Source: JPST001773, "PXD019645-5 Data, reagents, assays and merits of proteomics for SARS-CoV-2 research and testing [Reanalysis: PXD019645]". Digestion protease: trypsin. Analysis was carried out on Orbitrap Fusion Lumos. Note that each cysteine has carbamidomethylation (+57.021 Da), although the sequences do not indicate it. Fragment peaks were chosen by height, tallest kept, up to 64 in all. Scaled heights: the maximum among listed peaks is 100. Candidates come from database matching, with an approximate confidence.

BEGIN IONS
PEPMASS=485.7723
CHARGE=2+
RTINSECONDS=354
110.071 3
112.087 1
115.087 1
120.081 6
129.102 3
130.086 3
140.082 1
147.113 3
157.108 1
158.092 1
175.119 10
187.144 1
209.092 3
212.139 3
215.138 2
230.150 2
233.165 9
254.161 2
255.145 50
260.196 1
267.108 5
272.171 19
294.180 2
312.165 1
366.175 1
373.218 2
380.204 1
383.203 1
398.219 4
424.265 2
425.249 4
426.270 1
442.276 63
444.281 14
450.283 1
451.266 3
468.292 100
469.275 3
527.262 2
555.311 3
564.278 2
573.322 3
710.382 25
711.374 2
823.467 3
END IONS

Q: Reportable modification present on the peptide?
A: No, there is none to report.

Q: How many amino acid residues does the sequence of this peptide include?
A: 8 residues.

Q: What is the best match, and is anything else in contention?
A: {"FIHEPSLK": "high, 99%"}

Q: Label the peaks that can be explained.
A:
110.071 → imm. H
120.081 → imm. F
129.102 → y(1)-H2O
130.086 → y(1)-NH3
147.113 → y(1)
233.165 → a(2)
260.196 → y(2)
380.204 → b(3)-H2O
398.219 → b(3)
426.270 → y(4)-H2O
444.281 → y(4)
527.262 → b(4)
555.311 → y(5)-H2O
573.322 → y(5)
710.382 → y(6)
823.467 → y(7)

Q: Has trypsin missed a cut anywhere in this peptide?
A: No site was missed.